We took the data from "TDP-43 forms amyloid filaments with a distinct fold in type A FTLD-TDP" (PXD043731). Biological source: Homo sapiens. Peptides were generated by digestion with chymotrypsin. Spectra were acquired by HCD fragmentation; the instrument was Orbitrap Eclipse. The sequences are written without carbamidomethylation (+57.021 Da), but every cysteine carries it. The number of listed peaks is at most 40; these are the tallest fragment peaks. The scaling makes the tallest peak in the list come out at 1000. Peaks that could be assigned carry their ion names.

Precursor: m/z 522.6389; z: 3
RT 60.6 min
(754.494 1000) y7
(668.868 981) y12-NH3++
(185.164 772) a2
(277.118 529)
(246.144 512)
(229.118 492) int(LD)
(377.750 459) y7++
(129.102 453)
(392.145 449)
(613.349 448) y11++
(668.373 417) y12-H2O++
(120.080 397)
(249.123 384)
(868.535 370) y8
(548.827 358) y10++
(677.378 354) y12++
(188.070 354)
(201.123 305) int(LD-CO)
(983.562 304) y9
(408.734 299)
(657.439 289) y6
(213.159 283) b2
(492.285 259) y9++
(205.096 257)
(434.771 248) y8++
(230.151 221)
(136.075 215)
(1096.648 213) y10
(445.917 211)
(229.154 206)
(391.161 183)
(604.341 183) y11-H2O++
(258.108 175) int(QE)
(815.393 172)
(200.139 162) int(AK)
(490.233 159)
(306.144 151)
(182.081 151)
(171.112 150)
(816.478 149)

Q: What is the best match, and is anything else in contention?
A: VLQELDNPGAKRIL
Conf.: 99%

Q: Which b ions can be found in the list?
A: b2.

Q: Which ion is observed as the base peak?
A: m/z 754.494 is assigned as y7, that is, the last 7 residues (PGAKRIL), charge 1+.

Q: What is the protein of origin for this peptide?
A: X-ray repair cross-complementing protein 6 (XRCC6, P12956), residues 104 to 117.